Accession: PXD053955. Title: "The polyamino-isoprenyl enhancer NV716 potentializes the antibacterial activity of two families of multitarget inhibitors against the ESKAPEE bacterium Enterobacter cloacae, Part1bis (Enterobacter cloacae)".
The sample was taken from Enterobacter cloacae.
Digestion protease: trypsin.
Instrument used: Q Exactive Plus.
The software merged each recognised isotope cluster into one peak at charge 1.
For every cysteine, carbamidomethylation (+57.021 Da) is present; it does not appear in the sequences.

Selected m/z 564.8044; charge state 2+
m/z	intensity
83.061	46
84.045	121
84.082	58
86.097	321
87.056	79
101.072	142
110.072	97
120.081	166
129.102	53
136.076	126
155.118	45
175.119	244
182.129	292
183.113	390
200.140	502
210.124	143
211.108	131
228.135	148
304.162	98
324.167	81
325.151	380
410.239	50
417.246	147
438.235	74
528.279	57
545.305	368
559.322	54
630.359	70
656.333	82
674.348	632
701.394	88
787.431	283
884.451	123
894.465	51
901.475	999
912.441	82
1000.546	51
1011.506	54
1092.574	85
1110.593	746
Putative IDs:
  QVNLEQLER, 99%
PTMs: none; Elemental formula: C47H81N15O17; Bonds covered: 8 of 8; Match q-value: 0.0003
Peak assignments:
mz,ion
175.119,y1
304.162,y2
417.246,y3
545.305,y4
674.348,y5
787.431,y6
901.475,y7
1000.546,y8
228.135,b2
528.279,y4-NH3
656.333,y5-H2O
884.451,y7-NH3
210.124,b2-H2O
211.108,b2-NH3
324.167,b3-H2O
325.151,b3-NH3
438.235,b4-NH3
101.072,a1
200.140,a2
84.045,immonium E-H2O
86.097,immonium L/I
87.056,immonium N